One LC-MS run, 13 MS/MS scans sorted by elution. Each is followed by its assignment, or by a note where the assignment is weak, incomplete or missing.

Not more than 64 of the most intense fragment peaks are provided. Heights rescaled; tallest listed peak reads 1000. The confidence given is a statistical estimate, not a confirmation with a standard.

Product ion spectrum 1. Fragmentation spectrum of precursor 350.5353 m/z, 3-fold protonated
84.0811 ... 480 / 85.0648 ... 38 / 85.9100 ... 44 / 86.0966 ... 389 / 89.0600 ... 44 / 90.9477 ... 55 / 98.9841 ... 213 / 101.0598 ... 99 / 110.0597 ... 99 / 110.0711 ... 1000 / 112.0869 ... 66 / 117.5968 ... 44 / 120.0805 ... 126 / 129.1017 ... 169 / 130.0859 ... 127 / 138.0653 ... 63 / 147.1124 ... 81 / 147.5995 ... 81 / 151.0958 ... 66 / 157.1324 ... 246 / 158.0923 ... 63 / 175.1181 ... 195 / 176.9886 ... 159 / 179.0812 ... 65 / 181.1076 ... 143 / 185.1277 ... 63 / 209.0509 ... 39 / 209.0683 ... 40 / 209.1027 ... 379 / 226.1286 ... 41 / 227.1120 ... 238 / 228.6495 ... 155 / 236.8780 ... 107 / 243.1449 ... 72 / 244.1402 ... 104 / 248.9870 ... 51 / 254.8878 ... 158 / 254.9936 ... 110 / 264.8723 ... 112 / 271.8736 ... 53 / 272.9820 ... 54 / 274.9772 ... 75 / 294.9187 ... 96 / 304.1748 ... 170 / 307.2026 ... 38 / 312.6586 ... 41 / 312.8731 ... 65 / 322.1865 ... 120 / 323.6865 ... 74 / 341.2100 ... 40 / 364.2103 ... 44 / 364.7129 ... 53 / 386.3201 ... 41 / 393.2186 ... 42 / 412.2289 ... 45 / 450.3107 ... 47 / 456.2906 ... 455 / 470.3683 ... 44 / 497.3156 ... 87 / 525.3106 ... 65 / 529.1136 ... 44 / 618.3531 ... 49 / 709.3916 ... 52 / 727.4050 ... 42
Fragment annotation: -
Call: no confident match
Precursor neutral mass: 1048.584 Da

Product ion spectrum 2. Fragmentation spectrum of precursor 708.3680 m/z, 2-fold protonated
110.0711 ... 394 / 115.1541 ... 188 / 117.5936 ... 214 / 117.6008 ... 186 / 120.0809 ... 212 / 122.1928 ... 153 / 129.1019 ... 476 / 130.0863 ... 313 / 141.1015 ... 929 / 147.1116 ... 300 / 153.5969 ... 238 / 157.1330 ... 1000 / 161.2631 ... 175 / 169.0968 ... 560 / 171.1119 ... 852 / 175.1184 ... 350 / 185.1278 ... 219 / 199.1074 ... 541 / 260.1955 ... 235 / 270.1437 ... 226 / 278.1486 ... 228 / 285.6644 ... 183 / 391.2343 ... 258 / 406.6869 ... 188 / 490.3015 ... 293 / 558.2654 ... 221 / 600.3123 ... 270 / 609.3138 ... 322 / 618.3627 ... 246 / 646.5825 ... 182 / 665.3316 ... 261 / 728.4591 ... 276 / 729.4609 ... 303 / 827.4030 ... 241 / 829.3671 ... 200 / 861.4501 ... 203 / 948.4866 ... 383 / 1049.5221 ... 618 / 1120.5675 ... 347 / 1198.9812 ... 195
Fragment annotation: -
Call: unidentified
Precursor neutral mass: 1414.721 Da

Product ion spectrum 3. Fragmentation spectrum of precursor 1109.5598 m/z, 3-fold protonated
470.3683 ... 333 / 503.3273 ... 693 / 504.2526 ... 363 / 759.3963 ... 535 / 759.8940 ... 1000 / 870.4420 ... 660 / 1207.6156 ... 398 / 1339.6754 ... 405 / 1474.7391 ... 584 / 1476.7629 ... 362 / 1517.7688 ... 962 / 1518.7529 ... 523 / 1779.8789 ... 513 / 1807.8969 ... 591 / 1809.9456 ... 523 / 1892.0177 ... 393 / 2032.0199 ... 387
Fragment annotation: -
Call: unknown
Precursor neutral mass: 3325.658 Da

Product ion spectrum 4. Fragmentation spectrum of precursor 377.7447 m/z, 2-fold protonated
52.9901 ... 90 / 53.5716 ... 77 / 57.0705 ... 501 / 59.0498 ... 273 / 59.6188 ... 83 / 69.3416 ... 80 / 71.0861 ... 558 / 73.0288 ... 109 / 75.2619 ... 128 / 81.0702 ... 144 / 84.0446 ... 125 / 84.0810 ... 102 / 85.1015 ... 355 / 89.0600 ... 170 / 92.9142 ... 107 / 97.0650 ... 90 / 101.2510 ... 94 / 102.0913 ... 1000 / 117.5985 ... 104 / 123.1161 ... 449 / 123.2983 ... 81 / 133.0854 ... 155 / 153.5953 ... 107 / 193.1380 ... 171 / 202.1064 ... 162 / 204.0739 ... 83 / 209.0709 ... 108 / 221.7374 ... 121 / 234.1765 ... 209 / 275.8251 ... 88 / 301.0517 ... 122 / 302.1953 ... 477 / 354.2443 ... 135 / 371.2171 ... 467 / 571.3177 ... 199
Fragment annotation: -
Call: unidentified
Precursor neutral mass: 753.475 Da

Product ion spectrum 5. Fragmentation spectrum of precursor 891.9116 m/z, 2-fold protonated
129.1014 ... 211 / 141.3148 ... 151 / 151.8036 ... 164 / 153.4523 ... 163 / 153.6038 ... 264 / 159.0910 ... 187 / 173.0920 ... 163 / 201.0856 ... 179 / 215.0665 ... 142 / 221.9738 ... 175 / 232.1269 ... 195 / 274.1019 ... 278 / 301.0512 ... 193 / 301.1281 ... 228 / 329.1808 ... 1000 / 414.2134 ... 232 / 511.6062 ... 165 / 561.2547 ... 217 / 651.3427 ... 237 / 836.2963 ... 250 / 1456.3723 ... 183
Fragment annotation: -
Call: not identified
Precursor neutral mass: 1781.809 Da

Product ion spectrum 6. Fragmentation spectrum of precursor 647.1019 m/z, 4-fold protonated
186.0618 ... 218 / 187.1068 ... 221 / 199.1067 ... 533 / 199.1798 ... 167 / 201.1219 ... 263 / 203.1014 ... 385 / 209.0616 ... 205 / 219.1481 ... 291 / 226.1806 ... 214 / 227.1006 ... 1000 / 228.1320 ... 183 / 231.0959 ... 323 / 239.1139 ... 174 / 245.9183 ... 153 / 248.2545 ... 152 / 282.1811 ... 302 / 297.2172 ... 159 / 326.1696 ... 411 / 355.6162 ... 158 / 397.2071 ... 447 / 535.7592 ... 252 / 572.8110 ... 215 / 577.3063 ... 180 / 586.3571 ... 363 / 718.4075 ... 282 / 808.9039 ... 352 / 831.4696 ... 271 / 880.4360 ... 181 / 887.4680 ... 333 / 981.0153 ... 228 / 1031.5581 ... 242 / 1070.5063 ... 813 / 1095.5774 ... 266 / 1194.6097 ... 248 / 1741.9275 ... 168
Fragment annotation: 1070.5063 y12; 535.7592 y12²⁺; 981.0153 y20²⁺; 187.1068 b2 +VS; 887.4680 y18-NH3²⁺; 282.1811 b3-H2O; 228.1320 int. GGI; 326.1696 int. PEV; 397.2071 int. PEVA
Call: VSLPEVAVQILHTKPGGIDESGGGPK - 60% or other - 40%
Precursor neutral mass: 2584.378 Da

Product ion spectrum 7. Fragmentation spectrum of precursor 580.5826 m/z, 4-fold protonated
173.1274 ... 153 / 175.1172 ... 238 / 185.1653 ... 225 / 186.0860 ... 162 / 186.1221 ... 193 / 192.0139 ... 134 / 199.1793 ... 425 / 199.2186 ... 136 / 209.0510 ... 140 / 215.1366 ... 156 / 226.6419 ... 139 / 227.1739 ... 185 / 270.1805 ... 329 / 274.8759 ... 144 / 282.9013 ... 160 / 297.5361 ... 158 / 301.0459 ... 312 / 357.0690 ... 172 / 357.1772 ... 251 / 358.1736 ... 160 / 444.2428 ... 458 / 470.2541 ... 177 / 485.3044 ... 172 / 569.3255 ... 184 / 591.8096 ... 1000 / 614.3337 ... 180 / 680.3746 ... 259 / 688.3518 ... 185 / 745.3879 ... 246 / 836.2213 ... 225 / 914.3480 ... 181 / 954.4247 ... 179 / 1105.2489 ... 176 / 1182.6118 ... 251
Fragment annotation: -
Call: no confident match
Precursor neutral mass: 2318.301 Da

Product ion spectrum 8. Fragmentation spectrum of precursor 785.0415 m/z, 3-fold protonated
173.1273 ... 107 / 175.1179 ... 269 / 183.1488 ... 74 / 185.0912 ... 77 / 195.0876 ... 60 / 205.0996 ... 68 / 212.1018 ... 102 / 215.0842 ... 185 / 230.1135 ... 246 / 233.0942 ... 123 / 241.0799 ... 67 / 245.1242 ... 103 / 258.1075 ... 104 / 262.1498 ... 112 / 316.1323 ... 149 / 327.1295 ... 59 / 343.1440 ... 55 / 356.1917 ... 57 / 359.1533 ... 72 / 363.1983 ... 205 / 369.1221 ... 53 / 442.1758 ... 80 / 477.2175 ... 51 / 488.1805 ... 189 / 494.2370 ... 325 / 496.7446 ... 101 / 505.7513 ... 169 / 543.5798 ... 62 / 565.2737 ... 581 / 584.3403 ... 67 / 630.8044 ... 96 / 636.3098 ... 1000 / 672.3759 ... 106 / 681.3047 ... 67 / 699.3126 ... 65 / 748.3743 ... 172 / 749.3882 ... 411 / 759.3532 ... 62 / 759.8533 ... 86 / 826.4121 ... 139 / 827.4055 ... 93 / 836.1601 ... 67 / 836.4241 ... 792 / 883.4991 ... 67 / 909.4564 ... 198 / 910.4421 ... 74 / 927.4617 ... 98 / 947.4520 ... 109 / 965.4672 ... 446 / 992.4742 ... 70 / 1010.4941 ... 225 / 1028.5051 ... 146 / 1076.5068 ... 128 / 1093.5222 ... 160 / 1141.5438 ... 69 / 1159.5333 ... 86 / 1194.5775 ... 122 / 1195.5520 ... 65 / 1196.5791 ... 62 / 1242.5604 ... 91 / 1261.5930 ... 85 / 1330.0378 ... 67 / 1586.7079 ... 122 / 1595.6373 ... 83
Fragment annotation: -
Call: unassigned
Precursor neutral mass: 2352.103 Da

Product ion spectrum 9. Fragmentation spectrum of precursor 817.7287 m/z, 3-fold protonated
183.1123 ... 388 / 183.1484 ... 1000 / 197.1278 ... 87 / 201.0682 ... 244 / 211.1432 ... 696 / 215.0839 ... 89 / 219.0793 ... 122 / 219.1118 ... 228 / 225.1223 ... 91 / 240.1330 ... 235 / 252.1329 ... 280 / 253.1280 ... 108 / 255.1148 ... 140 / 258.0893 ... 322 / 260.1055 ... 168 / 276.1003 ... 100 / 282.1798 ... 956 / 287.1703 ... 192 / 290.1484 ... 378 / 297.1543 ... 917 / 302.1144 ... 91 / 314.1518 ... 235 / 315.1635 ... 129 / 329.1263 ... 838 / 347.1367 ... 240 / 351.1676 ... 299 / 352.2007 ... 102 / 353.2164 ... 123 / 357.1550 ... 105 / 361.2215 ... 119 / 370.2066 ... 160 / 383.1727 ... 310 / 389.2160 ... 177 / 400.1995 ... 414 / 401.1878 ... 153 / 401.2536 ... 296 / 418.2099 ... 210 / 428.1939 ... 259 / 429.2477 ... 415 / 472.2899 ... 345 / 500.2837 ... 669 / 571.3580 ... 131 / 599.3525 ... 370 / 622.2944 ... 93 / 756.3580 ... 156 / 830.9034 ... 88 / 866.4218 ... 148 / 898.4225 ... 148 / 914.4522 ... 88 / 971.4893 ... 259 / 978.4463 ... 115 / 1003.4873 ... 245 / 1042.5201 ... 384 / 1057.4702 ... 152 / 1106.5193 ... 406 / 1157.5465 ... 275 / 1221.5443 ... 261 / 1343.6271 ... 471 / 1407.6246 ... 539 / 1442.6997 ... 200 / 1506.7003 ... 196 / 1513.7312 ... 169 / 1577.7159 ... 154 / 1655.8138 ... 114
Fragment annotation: -
Call: unknown
Precursor neutral mass: 2450.164 Da

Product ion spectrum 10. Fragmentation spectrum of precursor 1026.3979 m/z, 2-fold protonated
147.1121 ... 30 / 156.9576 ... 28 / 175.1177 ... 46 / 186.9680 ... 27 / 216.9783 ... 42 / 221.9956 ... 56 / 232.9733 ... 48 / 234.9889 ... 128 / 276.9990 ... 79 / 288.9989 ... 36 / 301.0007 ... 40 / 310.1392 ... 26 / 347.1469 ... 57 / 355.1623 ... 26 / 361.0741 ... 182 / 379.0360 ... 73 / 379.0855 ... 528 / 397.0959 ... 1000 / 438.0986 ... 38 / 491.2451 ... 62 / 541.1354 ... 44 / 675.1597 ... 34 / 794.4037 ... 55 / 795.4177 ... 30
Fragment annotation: -
Call: unidentified
Precursor neutral mass: 2050.781 Da

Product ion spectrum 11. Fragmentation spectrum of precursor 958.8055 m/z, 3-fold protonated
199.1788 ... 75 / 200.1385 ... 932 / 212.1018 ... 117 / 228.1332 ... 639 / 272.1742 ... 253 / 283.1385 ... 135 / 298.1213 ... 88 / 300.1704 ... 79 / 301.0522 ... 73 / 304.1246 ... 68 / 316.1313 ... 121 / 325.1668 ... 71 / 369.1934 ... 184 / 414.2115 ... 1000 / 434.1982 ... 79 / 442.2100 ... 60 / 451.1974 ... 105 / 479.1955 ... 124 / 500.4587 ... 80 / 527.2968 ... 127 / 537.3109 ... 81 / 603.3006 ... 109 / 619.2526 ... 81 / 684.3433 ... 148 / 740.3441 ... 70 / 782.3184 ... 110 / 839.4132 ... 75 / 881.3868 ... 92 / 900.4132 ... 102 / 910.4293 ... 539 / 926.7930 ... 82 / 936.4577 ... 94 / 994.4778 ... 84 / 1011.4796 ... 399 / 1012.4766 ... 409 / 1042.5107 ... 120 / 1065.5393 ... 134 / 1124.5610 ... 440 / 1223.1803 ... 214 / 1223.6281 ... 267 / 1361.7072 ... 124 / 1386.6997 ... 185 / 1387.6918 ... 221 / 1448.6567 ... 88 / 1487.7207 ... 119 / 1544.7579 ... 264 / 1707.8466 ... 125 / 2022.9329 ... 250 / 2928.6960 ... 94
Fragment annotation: -
Call: no reliable match
Precursor neutral mass: 2873.395 Da

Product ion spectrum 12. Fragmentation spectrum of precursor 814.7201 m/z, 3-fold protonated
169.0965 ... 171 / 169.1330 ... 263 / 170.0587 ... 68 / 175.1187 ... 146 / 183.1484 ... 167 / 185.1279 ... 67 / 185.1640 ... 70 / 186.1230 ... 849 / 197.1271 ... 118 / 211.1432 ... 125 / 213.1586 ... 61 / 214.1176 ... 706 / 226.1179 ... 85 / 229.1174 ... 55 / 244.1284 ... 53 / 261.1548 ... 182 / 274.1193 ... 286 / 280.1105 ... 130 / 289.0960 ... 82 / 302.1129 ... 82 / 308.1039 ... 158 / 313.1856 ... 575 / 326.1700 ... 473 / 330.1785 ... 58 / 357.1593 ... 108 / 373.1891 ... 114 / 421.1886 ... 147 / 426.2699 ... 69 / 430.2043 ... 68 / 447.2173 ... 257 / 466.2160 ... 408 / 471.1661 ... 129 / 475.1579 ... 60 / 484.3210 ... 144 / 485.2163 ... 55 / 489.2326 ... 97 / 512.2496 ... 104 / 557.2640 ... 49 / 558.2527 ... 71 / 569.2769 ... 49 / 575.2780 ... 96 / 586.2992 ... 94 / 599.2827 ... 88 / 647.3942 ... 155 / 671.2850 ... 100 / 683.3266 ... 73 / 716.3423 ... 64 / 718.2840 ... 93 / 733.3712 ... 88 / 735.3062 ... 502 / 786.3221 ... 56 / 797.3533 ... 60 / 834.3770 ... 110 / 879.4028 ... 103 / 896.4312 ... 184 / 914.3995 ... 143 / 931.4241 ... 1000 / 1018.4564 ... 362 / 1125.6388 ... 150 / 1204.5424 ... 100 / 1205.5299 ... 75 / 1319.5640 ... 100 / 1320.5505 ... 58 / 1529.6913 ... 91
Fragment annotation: -
Call: no confident match
Precursor neutral mass: 2441.138 Da

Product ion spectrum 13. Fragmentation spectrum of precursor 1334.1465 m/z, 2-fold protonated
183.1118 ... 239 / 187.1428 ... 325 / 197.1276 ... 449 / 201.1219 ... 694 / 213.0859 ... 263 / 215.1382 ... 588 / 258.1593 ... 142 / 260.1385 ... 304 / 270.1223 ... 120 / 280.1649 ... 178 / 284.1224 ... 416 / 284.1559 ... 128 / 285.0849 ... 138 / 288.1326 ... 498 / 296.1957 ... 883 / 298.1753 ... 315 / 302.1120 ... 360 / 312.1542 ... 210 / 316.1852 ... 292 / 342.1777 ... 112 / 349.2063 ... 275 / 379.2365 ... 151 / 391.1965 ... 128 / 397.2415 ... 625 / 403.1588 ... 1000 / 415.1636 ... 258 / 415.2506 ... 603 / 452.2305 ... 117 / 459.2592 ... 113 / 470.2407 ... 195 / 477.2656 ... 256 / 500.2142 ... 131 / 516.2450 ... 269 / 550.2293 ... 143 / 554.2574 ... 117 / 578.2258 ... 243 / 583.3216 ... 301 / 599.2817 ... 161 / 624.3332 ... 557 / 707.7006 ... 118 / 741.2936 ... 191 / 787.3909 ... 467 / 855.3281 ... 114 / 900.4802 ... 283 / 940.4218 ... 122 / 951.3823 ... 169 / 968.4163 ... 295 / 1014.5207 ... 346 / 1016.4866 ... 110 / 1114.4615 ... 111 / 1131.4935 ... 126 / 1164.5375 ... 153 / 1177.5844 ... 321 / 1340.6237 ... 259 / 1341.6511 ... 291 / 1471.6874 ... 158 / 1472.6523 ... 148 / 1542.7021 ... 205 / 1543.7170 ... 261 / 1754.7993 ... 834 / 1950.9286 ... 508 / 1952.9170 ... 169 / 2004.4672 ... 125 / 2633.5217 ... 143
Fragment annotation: -
Call: no reliable match
Precursor neutral mass: 2666.278 Da

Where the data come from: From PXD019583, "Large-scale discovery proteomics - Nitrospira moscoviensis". Biological source: Nitrospira moscoviensis. The sample: run type: fraction series; strain: M-1; genome: NZ_CP011801.1; material: cells; medium: NOB mineral salts medium with nitrite; setting: membrane bioreactor, steady state; extract: soluble protein fraction, high pH reversed-phase fractionated; fraction: high pH fraction 7. Protease for the digest: trypsin. The data come from Q Exactive.